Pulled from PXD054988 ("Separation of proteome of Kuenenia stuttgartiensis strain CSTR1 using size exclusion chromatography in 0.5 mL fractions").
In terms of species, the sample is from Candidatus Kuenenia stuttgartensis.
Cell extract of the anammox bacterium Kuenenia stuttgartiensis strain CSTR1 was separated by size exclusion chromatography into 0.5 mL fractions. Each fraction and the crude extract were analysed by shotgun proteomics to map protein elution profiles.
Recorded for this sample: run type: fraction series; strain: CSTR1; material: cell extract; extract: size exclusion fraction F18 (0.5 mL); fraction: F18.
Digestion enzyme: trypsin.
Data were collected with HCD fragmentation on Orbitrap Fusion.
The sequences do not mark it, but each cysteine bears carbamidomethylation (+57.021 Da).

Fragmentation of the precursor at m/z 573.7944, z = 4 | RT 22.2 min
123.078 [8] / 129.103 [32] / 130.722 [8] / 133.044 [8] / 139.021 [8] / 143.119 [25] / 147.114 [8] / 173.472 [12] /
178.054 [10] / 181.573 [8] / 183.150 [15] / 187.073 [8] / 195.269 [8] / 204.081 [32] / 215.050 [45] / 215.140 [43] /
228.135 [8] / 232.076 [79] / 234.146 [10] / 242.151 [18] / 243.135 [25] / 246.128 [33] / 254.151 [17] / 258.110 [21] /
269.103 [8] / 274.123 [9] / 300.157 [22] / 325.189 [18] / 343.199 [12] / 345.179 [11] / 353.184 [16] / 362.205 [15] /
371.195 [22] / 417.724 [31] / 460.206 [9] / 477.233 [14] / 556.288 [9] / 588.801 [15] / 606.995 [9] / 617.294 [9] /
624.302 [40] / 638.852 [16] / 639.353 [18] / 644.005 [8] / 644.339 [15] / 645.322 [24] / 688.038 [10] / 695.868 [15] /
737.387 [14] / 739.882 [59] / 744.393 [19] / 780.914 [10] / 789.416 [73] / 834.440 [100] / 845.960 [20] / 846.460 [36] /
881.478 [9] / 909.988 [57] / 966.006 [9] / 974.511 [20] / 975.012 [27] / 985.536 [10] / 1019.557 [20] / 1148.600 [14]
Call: ACLEGAIVSDKEGKPIFDQSK (99%)
Mods: only the fixed ones
Calculated mass: 2291.1467 Da
Precursor error: +0.8 ppm
Cleavages seen: 17 of 20
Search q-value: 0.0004
Protein: Dissimilatory sulfite reductase (Desulfoviridin), alpha and beta subunits (asrC, Q1Q5M8)
Protein positions: 182-202
Observed mass: 2291.148 Da
Order not fixed by the main ion series: A1-C2, S9-D10, G13-K14
Identified fragments:
- 129.103: y1-H2O
- 133.044: imm C(cam)
- 147.114: y1
- 187.073: int. EG
- 204.081: a2
- 215.140: int. LE-CO
- 232.076: b2
- 234.146: y2
- 242.151: int. GAI
- 243.135: int. LE
- 246.128: int. CL-CO
- 258.110: int. EGA
- 274.123: int. CL
- 300.157: int. LEG
- 345.179: y3-NH3
- 362.205: y3
- 371.195: int. LEGA
- 417.724: y7²⁺
- 460.206: y4-NH3
- 477.233: y4
- 606.995: y17³⁺
- 624.302: y5
- 638.852: y11²⁺
- 639.353: y11²⁺+i
- 737.387: y6
- 739.882: y13²⁺
- 789.416: y14²⁺
- 834.440: y7
- 845.960: y15²⁺
- 846.460: y15²⁺+i
- 881.478: y16²⁺
- 909.988: y17²⁺
- 966.006: y18-NH3²⁺
- 974.511: y18²⁺
- 975.012: y18²⁺+i
- 1019.557: y9
- 1148.600: y10